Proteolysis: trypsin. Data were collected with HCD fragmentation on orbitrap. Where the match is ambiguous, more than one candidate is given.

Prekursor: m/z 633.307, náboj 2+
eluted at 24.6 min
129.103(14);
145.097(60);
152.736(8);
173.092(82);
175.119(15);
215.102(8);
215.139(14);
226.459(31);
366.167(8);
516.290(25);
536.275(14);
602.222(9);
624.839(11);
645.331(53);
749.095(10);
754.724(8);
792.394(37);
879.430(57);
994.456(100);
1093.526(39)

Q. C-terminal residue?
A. Arginine, written R.

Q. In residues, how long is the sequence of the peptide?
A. Number of residues: 12.

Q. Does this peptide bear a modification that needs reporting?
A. No, there is none to report.

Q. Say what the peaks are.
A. a2 145.097 | b2 173.092 | y1 175.119 | int(VD) 215.102 | y5 516.290 | y6 645.331 | y7 792.394 | y8 879.430 | y9 994.456 | y10 1093.526

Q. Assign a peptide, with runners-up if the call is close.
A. TAVDSFEAQAAR, high

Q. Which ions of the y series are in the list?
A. y1, y5, y6, y7, y8, y9 and y10.

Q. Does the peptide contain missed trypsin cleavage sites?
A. No.

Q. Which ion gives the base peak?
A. That's y9 at m/z 994.456, in other words the last 9 residues (DSFEAQAAR), charge 1+.